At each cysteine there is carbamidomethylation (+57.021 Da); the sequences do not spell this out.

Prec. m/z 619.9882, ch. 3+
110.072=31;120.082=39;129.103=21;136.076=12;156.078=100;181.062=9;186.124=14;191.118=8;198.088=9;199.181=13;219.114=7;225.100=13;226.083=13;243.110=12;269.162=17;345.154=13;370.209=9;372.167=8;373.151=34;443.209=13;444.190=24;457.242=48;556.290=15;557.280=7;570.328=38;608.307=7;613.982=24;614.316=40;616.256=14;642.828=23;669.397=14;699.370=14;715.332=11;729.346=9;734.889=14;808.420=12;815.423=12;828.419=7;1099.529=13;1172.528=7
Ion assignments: y1 156.078, y2 269.162, y3 370.209, y4 457.242, y5 570.328, y6 669.397, y10 1099.529, y11²⁺ 614.316, y12²⁺ 642.828, y13²⁺ 699.370, y14²⁺ 734.889, y15²⁺ 808.420, b2 243.110, b2-H2O 225.100, b2-NH3 226.083, b3-H2O 372.167, b3-NH3 373.151, b4-H2O 443.209, b4-NH3 444.190, b5-H2O 556.290, b5-NH3 557.280, b11-NH3 1172.528, precursor-H2O³⁺ 613.982, int GK 186.124, int FA-CO 191.118, int FA 219.114, immonium H 110.072, immonium F 120.082
Proposed sequence: QNFALGKGDEEVISTLH - 99%
Elemental formula: C81H128N22O28; Calculated monoisotopic mass: 1856.9268 Da; Matched intensity: 82%; Protein match: DCC-interacting protein 13-beta (APPL2, Q8NEU8); Residues: 71-87; Neutral mass: 1856.943 Da; Order taken from the database: Q1-N2, G8-E11

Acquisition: Derived from Homo sapiens. Peptide fragmentation: HCD.